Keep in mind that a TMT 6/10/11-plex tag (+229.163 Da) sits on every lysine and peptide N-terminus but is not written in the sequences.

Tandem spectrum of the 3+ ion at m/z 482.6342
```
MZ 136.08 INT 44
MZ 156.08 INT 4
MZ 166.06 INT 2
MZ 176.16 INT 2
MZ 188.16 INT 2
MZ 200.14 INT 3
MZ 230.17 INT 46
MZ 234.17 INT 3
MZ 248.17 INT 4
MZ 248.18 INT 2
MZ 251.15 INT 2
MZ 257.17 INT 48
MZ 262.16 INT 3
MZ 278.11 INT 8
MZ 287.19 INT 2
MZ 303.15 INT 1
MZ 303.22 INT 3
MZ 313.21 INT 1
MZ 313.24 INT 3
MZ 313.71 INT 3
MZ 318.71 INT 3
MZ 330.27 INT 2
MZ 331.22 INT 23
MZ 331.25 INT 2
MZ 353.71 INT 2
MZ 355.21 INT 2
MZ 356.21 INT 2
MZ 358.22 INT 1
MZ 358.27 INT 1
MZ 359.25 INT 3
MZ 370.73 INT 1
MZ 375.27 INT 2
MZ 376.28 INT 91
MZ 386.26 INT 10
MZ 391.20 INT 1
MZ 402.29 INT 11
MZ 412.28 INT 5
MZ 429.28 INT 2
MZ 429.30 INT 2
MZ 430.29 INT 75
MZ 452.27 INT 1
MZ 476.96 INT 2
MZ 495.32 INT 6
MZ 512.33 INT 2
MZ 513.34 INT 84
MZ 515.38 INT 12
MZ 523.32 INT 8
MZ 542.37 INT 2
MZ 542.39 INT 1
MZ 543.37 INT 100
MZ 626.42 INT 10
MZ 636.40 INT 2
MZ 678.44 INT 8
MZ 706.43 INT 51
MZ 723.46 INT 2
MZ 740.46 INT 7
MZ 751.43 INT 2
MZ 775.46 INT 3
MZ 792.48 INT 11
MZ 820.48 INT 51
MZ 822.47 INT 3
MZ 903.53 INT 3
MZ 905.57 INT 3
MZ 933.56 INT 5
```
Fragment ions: 376.28: y1 +K | 513.34: y2 +H | 257.17: y2++ | 626.42: y3 +I | 313.71: y3++ | 740.46: y4 +N | 370.73: y4++ | 903.53: y5 +Y | 452.27: y5++ | 331.22: b1 +T | 430.29: b2 +V | 543.37: b3 +I | 706.43: b4 +Y | 820.48: b5 +N | 933.56: b6 +I | 358.27: y1-H2O | 359.25: y1-NH3 | 495.32: y2-H2O | 412.28: b2-H2O | 303.22: a1 | 402.29: a2 | 515.38: a3 | 678.44: a4 | 792.48: a5 | 905.57: a6 | 476.96: p-NH3+++ | 251.15: IH internal | 278.11: YN internal | 391.20: IYN internal | 136.08: imm(Y) | 230.17: cleaved tag
Rank 1: TVIYNIHK
Confidence: very strong, 99%
Close rivals: none found
Chemical formula: C62[13C]8H114N14[15N]2O16 | Error: -0.0 ppm | Bond coverage: 7 of 7 | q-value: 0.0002 | Observed mass: 1444.881 Da | Stretches of unproven order: none

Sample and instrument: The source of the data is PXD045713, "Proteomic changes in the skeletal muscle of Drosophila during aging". The sample was prepared from Drosophila melanogaster. The sample: run type: fraction series; strain: w1118; material: thorax (skeletal muscle), male; mixed conditions: age 1 week and 8 weeks; fraction: 9. Peptides were produced with trypsin as the protease. The peptide ions were fragmented by HCD; the mass spectrometer was Orbitrap Fusion.